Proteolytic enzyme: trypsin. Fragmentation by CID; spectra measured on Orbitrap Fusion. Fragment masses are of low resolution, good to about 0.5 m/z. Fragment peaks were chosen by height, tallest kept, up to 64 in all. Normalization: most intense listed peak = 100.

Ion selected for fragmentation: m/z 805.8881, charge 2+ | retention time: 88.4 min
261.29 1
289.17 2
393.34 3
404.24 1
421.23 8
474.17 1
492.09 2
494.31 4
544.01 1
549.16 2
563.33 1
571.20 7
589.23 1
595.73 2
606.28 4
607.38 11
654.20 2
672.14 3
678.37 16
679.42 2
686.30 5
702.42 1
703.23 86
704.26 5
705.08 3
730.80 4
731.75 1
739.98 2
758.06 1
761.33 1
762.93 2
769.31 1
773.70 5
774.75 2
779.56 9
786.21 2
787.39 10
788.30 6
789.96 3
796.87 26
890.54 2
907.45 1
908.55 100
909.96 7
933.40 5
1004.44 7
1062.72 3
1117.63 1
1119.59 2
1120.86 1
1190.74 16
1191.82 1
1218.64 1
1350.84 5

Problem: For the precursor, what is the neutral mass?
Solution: 1609.762 Da, i.e. (m/z − 1.00728) × 2.

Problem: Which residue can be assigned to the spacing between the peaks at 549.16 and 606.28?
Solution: For a gap of 57.12, the match is glycine (G), with residue mass 57.02.

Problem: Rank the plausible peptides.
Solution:
#1 (+229.16)-YTLAETPGGAC(+57.02)QN - 99%

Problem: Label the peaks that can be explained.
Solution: b1 = 393.34, y3 = 421.23, b2 = 494.31, y5 = 549.16, y6 = 606.28, b3 = 607.38, b4 = 678.37, b4 isotope = 679.42, y7-NH3 = 686.30, y7 = 703.23, y7 isotope = 704.26, a5 = 779.56, y8-NH3 = 787.39, y8-NH3 isotope = 788.30, p-H2O(2+) = 796.87, b6-H2O = 890.54, b6 = 908.55, y9 = 933.40, y10 = 1004.44, b8 = 1062.72, b9 = 1119.59, b10 = 1190.74, b10 isotope = 1191.82, b11 = 1350.84

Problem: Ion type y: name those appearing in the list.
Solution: y3, y5, y6, y7, y9 and y10.

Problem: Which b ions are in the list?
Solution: b1, b2, b3, b4, b6, b8, b9, b10 and b11.

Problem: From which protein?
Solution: Adenosine kinase (PAPYR_5694, A0ABQ8UGW6), residues 57 to 69.